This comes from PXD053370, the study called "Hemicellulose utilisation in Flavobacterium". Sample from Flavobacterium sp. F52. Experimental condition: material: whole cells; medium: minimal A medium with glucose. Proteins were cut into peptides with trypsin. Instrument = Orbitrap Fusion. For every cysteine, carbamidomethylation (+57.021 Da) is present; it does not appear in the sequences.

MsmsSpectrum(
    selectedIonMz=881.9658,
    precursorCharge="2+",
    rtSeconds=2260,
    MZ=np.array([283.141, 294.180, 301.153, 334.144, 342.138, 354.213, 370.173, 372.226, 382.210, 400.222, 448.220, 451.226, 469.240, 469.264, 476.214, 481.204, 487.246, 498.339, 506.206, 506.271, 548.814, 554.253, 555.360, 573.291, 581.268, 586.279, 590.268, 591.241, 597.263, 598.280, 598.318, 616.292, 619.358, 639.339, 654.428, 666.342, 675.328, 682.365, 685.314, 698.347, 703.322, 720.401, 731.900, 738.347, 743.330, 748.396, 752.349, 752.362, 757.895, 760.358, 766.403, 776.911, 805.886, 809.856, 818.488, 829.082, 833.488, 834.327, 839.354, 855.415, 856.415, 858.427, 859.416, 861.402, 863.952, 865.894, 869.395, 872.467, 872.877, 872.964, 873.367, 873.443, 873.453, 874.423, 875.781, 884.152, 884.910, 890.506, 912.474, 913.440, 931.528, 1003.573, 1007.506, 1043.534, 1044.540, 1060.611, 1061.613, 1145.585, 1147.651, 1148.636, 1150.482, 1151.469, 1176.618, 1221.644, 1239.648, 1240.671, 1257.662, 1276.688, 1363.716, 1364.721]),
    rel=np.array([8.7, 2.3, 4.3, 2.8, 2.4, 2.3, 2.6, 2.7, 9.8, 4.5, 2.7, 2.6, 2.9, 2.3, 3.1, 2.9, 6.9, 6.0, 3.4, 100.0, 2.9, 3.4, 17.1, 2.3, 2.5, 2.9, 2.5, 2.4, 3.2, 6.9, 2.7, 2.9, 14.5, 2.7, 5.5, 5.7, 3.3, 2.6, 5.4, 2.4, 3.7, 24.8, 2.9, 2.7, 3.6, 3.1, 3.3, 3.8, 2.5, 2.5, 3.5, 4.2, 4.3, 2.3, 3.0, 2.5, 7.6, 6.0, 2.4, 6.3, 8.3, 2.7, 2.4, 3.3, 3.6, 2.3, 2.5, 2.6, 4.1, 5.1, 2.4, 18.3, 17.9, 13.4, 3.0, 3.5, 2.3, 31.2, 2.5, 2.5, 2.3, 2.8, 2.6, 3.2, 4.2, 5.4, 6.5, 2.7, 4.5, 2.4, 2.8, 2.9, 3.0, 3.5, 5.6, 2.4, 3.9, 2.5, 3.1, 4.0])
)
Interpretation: VNSVSDTGLGLTIPAYR
Estimated confidence: near certain
Theoretical neutral mass: 1761.9261 Da
Mass error: -5.1 ppm
Explained intensity: 59%
Cleavages seen: 10 of 16
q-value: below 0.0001
Protein: Phenylalanine--tRNA ligase beta subunit (pheT, A0AAC9D3I0)
Location: 449-465
Measured neutral mass: 1761.917 Da
Residues whose order the peaks leave open: V1-S3, D6-T7, P14-R17
Assigned peaks:
b3-18	283.141
b3	301.153
a4	372.226
b4-18	382.210
b4	400.222
b5-18	469.240
b5	487.246
y4	506.271
y5	619.358
a7	675.328
y13(2+)	682.365
b7-18	685.314
b7	703.322
y6	720.401
y14(2+)	731.900
b8-17	743.330
b8	760.358
y15-18(2+)	766.403
y7	833.488
b9-18	855.415
b9-17	856.415
p-18(2+)	872.964
b9	873.443
p-17(2+)	873.453
y8	890.506
b11	1043.534
y10	1060.611
y10 isotope	1061.613
b13-18	1239.648
b13	1257.662
y12	1276.688
y13	1363.716
y13 isotope	1364.721